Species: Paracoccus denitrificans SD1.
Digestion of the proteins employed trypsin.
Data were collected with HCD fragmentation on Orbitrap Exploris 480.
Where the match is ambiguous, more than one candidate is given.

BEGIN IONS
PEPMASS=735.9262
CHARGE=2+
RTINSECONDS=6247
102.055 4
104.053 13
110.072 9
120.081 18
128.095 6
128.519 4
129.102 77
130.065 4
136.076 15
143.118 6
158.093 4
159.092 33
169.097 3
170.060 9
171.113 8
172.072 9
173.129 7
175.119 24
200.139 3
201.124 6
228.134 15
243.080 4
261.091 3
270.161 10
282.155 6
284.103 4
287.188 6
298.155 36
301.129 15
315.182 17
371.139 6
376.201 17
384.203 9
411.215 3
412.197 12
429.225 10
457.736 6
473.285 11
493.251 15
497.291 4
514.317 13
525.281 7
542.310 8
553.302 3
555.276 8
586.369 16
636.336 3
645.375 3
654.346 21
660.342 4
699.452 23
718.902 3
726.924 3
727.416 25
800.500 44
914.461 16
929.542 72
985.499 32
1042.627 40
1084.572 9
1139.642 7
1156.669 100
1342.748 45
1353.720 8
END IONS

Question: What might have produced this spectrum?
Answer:
1. KWNIETLLNALR, very strong

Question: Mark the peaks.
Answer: 175.119 -> y1; 473.285 -> y4; 586.369 -> y5; 699.452 -> y6; 800.500 -> y7; 929.542 -> y8; 1042.627 -> y9; 1156.669 -> y10; 1342.748 -> y11; 315.182 -> b2; 429.225 -> b3; 542.310 -> b4; 158.093 -> y1-NH3; 1139.642 -> y10-NH3; 298.155 -> b2-NH3; 411.215 -> b3-H2O; 412.197 -> b3-NH3; 525.281 -> b4-NH3; 287.188 -> a2; 514.317 -> a4; 726.924 -> precursor-H2O²⁺; 727.416 -> precursor-NH3²⁺; 200.139 -> int. NI-CO; 228.134 -> int. NI; 301.129 -> int. WN; 102.055 -> imm(E); 159.092 -> imm(W)

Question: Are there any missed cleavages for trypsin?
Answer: Uncut after K1; total 1.

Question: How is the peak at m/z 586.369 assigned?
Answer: m/z 586.369 corresponds to y5, i.e. the last 5 residues (LNALR), charge 1+.

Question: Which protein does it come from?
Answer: Dual-specificity RNA methyltransferase RlmN (rlmN, A1B4Z8), residues 266 to 277.

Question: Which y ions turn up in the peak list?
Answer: y1, y4, y5, y6, y7, y8, y9, y10 and y11.